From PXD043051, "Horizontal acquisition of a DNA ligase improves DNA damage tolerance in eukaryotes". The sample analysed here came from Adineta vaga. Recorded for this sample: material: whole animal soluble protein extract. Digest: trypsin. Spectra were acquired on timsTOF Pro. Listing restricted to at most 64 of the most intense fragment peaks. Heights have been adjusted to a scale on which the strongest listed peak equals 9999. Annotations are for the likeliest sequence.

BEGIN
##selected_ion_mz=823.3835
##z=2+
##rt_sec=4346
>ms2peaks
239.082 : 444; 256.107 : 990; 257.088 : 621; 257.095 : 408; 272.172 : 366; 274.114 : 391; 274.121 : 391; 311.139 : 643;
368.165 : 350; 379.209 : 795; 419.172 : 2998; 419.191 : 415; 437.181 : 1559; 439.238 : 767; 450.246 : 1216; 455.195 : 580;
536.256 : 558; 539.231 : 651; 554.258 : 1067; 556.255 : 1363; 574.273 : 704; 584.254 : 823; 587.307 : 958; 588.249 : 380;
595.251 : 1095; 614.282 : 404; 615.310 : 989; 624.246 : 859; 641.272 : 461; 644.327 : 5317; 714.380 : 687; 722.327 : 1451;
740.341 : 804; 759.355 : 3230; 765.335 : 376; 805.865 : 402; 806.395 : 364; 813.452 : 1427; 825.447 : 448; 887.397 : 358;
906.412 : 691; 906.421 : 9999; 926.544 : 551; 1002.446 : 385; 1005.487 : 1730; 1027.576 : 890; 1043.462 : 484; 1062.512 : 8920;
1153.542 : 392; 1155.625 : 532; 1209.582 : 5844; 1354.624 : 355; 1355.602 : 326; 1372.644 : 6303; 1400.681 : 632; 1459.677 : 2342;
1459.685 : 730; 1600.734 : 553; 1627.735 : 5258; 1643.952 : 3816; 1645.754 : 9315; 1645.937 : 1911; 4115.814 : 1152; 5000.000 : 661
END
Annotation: [(379.209, "y3 +GFR"), (450.246, "y4 +A"), (587.307, "y5 +H"), (644.327, "y6 +G"), (759.355, "y7 +D"), (906.421, "y8 +F"), (1005.487, "y9 +V"), (1062.512, "y10 +G"), (1209.582, "y11 +F"), (1372.644, "y12 +Y"), (1459.677, "y13 +S"), (274.121, "b2 +WS"), (437.181, "b3 +Y"), (584.254, "b4 +F"), (641.272, "b5 +G"), (740.341, "b6 +V"), (1002.446, "b8 +FD"), (1354.624, "y12-H2O"), (256.107, "b2-H2O"), (419.172, "b3-H2O"), (722.327, "b6-H2O"), (556.255, "a4"), (1645.754, "prec"), (311.139, "YF internal"), (419.191, "GVFD internal"), (455.195, "SYFG internal")]
Peptide: WSYFGVFDGHAGFR, very strong, 99%
Formula: C80H100N20O19; Monoisotopic mass: 1644.7474 Da; Precursor error: +3.1 ppm; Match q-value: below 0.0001; Precursor neutral mass: 1644.752 Da